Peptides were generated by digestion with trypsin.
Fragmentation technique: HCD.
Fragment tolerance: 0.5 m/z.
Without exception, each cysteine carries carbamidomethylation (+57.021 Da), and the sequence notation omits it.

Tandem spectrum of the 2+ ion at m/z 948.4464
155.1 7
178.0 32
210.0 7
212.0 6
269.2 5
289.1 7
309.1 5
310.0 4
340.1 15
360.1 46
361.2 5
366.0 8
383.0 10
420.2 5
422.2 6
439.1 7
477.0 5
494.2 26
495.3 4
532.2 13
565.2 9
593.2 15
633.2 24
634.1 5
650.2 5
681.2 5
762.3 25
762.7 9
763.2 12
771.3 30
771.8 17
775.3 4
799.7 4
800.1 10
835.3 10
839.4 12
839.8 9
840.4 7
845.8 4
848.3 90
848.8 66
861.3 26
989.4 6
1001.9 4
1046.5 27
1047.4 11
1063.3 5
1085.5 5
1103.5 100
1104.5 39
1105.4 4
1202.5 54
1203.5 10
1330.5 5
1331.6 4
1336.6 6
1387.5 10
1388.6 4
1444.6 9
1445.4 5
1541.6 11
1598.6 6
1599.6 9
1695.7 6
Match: EAPGPGGQVGGQVETGDAGGR - near certain
Mods: none
Chemical formula: C76H122N26O31
Monoisotopic mass: 1894.8769 Da
Error: +0.7 ppm
Intensity explained: 63%
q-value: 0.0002
Stretches of unproven order: E1-A2, G16-D17, G19-R21
Peak annotations:
155.1 7 ?
178.0 32 ?
210.0 7 ?
212.0 6 ?
269.2 5 ?
289.1 7 y3
309.1 5 ?
310.0 4 ?
340.1 15 ?
360.1 46 y4
361.2 5 y4+i
366.0 8 ?
383.0 10 ?
420.2 5 ?
422.2 6 ?
439.1 7 ?
477.0 5 ?
494.2 26 ?
495.3 4 ?
532.2 13 y6
565.2 9 ?
593.2 15 ?
633.2 24 y7
634.1 5 y7+i
650.2 5 ?
681.2 5 ?
762.3 25 y8
762.7 9 ?
763.2 12 ?
771.3 30 y17(2+)
771.8 17 ?
775.3 4 b9-H2O
799.7 4 ?
800.1 10 y18(2+)
835.3 10 ?
839.4 12 y19-H2O(2+)
839.8 9 ?
840.4 7 ?
845.8 4 ?
848.3 90 y19(2+)
848.8 66 ?
861.3 26 y9
989.4 6 y10
1001.9 4 ?
1046.5 27 y11
1047.4 11 y11+i
1063.3 5 ?
1085.5 5 y12-H2O
1103.5 100 y12
1104.5 39 y12+i
1105.4 4 ?
1202.5 54 y13
1203.5 10 y13+i
1330.5 5 y14
1331.6 4 y14+i
1336.6 6 a15
1387.5 10 y15
1388.6 4 y15+i
1444.6 9 y16
1445.4 5 ?
1541.6 11 y17
1598.6 6 y18
1599.6 9 ?
1695.7 6 y19